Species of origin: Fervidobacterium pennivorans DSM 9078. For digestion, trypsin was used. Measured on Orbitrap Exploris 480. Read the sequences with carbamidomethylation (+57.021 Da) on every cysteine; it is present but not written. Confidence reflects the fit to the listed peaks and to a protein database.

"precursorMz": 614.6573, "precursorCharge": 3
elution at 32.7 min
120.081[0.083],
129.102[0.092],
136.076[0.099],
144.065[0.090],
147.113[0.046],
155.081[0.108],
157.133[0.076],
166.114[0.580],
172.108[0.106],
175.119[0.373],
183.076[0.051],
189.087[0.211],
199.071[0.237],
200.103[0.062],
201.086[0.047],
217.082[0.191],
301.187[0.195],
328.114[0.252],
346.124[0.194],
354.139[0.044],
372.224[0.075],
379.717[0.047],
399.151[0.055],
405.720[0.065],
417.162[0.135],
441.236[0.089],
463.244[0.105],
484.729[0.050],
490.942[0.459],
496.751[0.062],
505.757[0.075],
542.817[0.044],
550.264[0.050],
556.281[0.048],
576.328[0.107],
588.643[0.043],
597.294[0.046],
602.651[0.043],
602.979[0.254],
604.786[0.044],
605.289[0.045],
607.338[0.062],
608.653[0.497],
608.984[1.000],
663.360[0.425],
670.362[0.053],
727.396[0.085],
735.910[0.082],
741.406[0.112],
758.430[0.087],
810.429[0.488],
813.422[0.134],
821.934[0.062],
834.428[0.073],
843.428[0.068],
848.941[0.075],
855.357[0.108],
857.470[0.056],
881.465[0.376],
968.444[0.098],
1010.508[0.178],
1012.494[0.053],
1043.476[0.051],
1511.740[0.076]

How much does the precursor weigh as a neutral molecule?
That works out to 1840.950 Da: (m/z − 1.00728) × 3.

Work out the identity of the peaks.
166.114 -> y2++, 172.108 -> a2, 175.119 -> y1, 183.076 -> b2-NH3, 189.087 -> int. DT-CO, 199.071 -> int. DT-H2O, 200.103 -> b2, 217.082 -> int. DT, 354.139 -> b4-H2O, 379.717 -> y6++, 484.729 -> b9-NH3++, 542.817 -> y9++, 607.338 -> y10++, 608.653 -> precursor-H2O+++, 608.984 -> precursor-NH3+++, 670.362 -> y5-NH3, 727.396 -> y12-NH3++, 735.910 -> y12++, 741.406 -> y6-NH3, 758.430 -> y6, 813.422 -> y14-NH3++, 821.934 -> y14++, 834.428 -> b15++, 848.941 -> y15-NH3++, 855.357 -> b8-NH3, 968.444 -> b9-NH3, 1511.740 -> b14

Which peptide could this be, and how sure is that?
QAGDTRENLVAQVERR [99%]

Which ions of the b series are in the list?
b2, b14 and b15.

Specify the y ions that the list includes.
y1, y2, y6, y9, y10, y12 and y14.

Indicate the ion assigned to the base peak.
m/z 608.984 is labelled precursor-NH3+++, which refers to the whole peptide after loss of ammonia.

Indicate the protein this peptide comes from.
Small ribosomal subunit protein uS4 (rpsD, H9UD70), residues 84 to 99.